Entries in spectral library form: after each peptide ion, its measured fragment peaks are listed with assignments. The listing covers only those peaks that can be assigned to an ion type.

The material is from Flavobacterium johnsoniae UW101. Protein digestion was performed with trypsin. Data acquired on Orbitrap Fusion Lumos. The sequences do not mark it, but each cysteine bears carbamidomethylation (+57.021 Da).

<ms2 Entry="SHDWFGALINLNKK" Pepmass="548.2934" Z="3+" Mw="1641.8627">
<peak_list>
  <ion mz="147.112" intensity="0.05" assignment="y1+"/>
  <ion mz="159.091" intensity="0.07" assignment="Imm-W"/>
  <ion mz="197.102" intensity="0.06" assignment="a2+"/>
  <ion mz="199.180" intensity="0.13" assignment="internal LI-CO"/>
  <ion mz="200.139" intensity="0.09" assignment="internal IN-CO"/>
  <ion mz="225.098" intensity="0.35" assignment="b2+"/>
  <ion mz="227.175" intensity="0.05" assignment="internal LI"/>
  <ion mz="228.134" intensity="0.20" assignment="internal IN"/>
  <ion mz="243.145" intensity="0.14" assignment="internal NK"/>
  <ion mz="274.118" intensity="0.14" assignment="internal DW-CO"/>
  <ion mz="275.207" intensity="0.16" assignment="y2+"/>
  <ion mz="302.113" intensity="0.15" assignment="internal DW"/>
  <ion mz="322.112" intensity="0.08" assignment="b3-H2O+"/>
  <ion mz="340.125" intensity="0.21" assignment="b3+"/>
  <ion mz="341.217" intensity="0.07" assignment="internal LIN"/>
  <ion mz="342.175" intensity="0.07" assignment="internal NLN"/>
  <ion mz="365.234" intensity="0.16" assignment="y6++"/>
  <ion mz="365.648" intensity="0.04" assignment="b6++"/>
  <ion mz="372.222" intensity="0.05" assignment="y3-NH3+"/>
  <ion mz="389.250" intensity="0.20" assignment="y3+"/>
  <ion mz="401.169" intensity="0.09" assignment="b7++"/>
  <ion mz="470.270" intensity="0.06" assignment="internal NLNK"/>
  <ion mz="502.334" intensity="0.24" assignment="y4+"/>
  <ion mz="526.204" intensity="0.09" assignment="b4+"/>
  <ion mz="599.350" intensity="0.22" assignment="y5-NH3+"/>
  <ion mz="616.377" intensity="0.94" assignment="y5+"/>
  <ion mz="645.279" intensity="0.06" assignment="a5+"/>
  <ion mz="655.262" intensity="0.05" assignment="b5-H2O+"/>
  <ion mz="673.273" intensity="0.13" assignment="b5+"/>
  <ion mz="709.895" intensity="0.08" assignment="y12++"/>
  <ion mz="712.281" intensity="0.05" assignment="b6-H2O+"/>
  <ion mz="712.433" intensity="0.09" assignment="y6-NH3+"/>
  <ion mz="729.461" intensity="0.74" assignment="y6+"/>
  <ion mz="730.292" intensity="0.31" assignment="b6+"/>
  <ion mz="773.333" intensity="0.16" assignment="a7+"/>
  <ion mz="783.319" intensity="0.10" assignment="b7-H2O+"/>
  <ion mz="801.330" intensity="1.00" assignment="b7+"/>
  <ion mz="825.517" intensity="0.05" assignment="y7-NH3+"/>
  <ion mz="842.544" intensity="0.19" assignment="y7+"/>
  <ion mz="886.416" intensity="0.11" assignment="a8+"/>
  <ion mz="896.408" intensity="0.08" assignment="b8-H2O+"/>
  <ion mz="913.584" intensity="0.11" assignment="y8+"/>
  <ion mz="914.414" intensity="0.38" assignment="b8+"/>
  <ion mz="970.602" intensity="0.23" assignment="y9+"/>
  <ion mz="1117.673" intensity="0.13" assignment="y10+"/>
</peak_list>
</ms2>
ID confidence: 0.99

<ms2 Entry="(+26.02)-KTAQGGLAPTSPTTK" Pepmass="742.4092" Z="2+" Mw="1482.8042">
<peak_list>
  <ion mz="127.123" intensity="0.28" assignment="a1+"/>
  <ion mz="129.102" intensity="0.35" assignment="y1-H2O+"/>
  <ion mz="147.113" intensity="0.24" assignment="y1+"/>
  <ion mz="155.118" intensity="0.77" assignment="b1+"/>
  <ion mz="248.161" intensity="0.34" assignment="y2+"/>
  <ion mz="446.262" intensity="0.95" assignment="y4+"/>
  <ion mz="731.393" intensity="0.95" assignment="y7+"/>
  <ion mz="733.899" intensity="1.00" assignment="precursor-NH3++"/>
  <ion mz="753.428" intensity="0.95" assignment="b8+"/>
  <ion mz="802.435" intensity="0.48" assignment="y8+"/>
  <ion mz="1020.548" intensity="0.38" assignment="b11-H2O+"/>
  <ion mz="1029.562" intensity="0.81" assignment="y11+"/>
  <ion mz="1038.553" intensity="0.33" assignment="b11+"/>
  <ion mz="1228.656" intensity="0.51" assignment="y13+"/>
  <ion mz="1329.696" intensity="0.67" assignment="y14+"/>
</peak_list>
</ms2>
ID confidence: 0.90